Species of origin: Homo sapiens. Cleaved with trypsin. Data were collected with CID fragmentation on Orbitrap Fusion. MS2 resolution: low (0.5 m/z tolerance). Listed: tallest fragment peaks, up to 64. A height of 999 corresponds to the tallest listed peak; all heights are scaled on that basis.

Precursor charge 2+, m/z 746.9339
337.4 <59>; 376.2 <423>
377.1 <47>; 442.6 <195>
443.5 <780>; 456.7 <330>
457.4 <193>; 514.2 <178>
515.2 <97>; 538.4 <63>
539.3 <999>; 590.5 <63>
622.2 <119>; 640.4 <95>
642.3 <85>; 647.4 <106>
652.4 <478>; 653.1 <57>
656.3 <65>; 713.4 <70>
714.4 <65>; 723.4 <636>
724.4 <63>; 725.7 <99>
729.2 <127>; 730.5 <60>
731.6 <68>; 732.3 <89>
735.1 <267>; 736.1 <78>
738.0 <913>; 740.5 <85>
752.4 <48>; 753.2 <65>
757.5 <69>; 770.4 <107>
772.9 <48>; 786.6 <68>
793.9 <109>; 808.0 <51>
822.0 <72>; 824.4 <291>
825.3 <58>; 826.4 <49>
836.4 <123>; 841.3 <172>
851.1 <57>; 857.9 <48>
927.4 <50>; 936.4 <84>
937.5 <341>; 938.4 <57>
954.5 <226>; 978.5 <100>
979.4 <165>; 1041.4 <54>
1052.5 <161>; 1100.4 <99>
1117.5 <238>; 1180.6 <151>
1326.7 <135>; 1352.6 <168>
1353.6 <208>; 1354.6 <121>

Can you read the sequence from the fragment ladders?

The neutral mass is 1491.853 Da for the 2+ precursor at m/z 746.9339.

y ladder, read from the C-terminal end, beginning with water plus a proton (19.018):
y1 376.2: +357.2 = K(+229.16)
y2 539.3: +163.1 = Y
y3 652.4: +113.1 = L/I
y4 723.4: +71.0 = A
y5 836.4: +113.0 = L/I
y6 937.5: +101.1 = T
y7 1052.5: +115.0 = D
y8 1180.6: +128.1 = Q
Delta (MH+ - last y): 312.3 = perhaps R + R

b series, N-terminal end first, starting from the mass of a proton (1.007):
b? 770.4: +769.4 = unidentified residues
b? 841.3: +70.9 = A
b? 954.5: +113.2 = L/I
b? 1117.5: +163.0 = Y
The gap from the last b ion to the whole peptide (MH+, less water) is 357.3, which corresponds to K(+229.16)

From these steps alone: [312.3]QDTLALYK(+229.16). Leu and Ile weigh the same, so both are written L.

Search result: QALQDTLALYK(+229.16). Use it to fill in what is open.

312.3 = QAL (calculated 312.180)
Calculated mass 1491.850 Da; observed 1491.853 Da.

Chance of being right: 99%
Fragment matches:
y1 376.2
y2 539.3
y3 652.4
y4 723.4
y5 836.4
y6 937.5
y7 1052.5
y8 1180.6
y9++ 647.4
b7 770.4
b8 841.3
b9 954.5
b10 1117.5
b7-H2O 752.4
b7-NH3 753.2
b8-NH3 824.4
b9-H2O 936.4
b10-NH3 1100.4
p-H2O++ 738.0
y1 M+1 377.1
y4 M+1 724.4
b8-NH3 M+1 825.3
y6 M+1 938.4